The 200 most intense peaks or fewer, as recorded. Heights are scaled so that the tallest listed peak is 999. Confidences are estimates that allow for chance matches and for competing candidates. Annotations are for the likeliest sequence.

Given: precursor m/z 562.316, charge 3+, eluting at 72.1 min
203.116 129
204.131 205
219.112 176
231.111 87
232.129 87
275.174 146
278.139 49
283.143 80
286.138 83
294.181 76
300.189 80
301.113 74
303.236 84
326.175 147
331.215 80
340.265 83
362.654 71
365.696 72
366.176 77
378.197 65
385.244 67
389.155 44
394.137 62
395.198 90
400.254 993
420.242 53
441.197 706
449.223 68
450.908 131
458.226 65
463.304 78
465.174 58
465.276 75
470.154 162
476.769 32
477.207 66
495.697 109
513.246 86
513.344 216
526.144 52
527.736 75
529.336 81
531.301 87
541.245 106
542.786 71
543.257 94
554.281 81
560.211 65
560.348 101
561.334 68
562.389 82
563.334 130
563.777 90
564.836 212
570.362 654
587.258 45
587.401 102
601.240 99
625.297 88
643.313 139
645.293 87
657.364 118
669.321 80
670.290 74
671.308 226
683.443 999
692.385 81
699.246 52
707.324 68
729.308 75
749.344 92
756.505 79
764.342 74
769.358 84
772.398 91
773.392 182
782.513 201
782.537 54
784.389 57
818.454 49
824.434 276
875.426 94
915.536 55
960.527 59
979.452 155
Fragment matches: 204.131 (y2 +GK), 400.254 (y4 +PV), 513.344 (y5 +L), 570.362 (y6 +G), 683.443 (y7 +L), 782.513 (y8 +V), 219.112 (b2 +FA), 657.364 (b6), 772.398 (b7 +D), 441.197 (internal PVED), 671.308 (internal PVEDMV)
Candidates, best first:
  FALPVEDMVLGLPVGK | 0.99
Modified residues: none
Calculated mass: 1683.9270 Da
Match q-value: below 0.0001
Neutral mass: 1683.926 Da

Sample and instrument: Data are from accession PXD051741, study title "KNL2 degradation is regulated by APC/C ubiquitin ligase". The sample under study is from Arabidopsis thaliana. Conditions of this sample: extract: IgG bead affinity purification, in-gel tryptic digest. Digestion: trypsin. Data acquired on maXis.